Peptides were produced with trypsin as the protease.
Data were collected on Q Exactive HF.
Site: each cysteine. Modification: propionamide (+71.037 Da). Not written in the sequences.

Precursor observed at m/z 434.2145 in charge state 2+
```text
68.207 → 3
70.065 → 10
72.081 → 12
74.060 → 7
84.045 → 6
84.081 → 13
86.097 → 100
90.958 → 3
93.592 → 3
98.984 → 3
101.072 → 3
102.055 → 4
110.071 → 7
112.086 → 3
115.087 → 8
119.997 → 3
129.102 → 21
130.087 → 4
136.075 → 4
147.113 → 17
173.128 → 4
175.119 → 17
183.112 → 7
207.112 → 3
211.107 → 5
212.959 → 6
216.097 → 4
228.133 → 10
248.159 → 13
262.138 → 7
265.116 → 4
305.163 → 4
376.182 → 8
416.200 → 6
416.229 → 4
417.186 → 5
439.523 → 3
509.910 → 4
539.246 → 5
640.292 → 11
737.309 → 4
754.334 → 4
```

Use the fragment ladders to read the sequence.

Neutral precursor mass: 866.414 Da, from m/z 434.2145 at charge 2+.

Start at 19.018 (water plus a proton) and follow the y series from the C-terminus:
y1 147.113: +128.095 = K
y2 262.138: +115.025 = D
y3 376.182: +114.044 = N
y4 539.246: +163.064 = Y
y5 640.292: +101.046 = T
y6 754.334: +114.042 = N
Subtracting the last y ion from MH+: 113.09 = L/I

Peptide matched to the spectrum: LNTYNDK, computed mass 866.413 Da. The masses do not tell L from I, so that choice is not read from the ladders.

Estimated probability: 99%
Annotation:
| m/z | ion |
|---|---|
| 74.060 | T immonium |
| 84.081 | K-NH3 immonium |
| 86.097 | L/I immonium |
| 129.102 | y1-H2O+ |
| 130.087 | y1-NH3+ |
| 136.075 | Y immonium |
| 147.113 | y1+ |
| 211.107 | b2-NH3+ |
| 216.097 | internal NT |
| 228.133 | b2+ |
| 262.138 | y2+ |
| 265.116 | internal TY |
| 376.182 | y3+ |
| 539.246 | y4+ |
| 640.292 | y5+ |
| 737.309 | y6-NH3+ |
| 754.334 | y6+ |